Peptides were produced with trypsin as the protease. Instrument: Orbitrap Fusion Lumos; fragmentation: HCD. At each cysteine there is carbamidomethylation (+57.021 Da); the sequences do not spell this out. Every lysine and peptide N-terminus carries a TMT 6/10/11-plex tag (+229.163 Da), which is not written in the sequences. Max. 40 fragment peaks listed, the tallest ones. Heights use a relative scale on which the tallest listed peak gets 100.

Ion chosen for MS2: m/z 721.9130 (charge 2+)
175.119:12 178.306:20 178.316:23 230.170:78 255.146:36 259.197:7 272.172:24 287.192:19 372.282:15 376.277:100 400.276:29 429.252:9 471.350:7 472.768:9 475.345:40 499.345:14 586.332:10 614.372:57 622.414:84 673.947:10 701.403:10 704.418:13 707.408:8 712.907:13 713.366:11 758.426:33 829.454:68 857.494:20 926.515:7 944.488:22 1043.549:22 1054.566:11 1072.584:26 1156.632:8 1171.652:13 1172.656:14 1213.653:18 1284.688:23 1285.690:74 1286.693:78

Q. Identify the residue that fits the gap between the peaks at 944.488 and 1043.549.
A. The gap amounts to 99.061; the matching residue is valine (V) at residue mass 99.068.

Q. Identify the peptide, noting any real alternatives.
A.
1) GLVDSGVSQVPR (almost certain, 99%)

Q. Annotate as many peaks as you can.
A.
y1: 175.119
cleaved tag: 230.170
y2-NH3: 255.146
a1: 259.197
y2: 272.172
b1: 287.192
a2: 372.282
b2: 400.276
a3: 471.350
b3: 499.345
y5: 586.332
b4: 614.372
b5: 701.403
parent-H2O++: 712.907
b6: 758.426
y8: 829.454
b7: 857.494
b8-H2O: 926.515
y9: 944.488
y10: 1043.549
b9-H2O: 1054.566
b9: 1072.584
y11: 1156.632
b10: 1171.652
b10 isotope: 1172.656

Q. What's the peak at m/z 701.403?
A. m/z 701.403 corresponds to b5, i.e. the first 5 residues (GLVDS), charge 1+.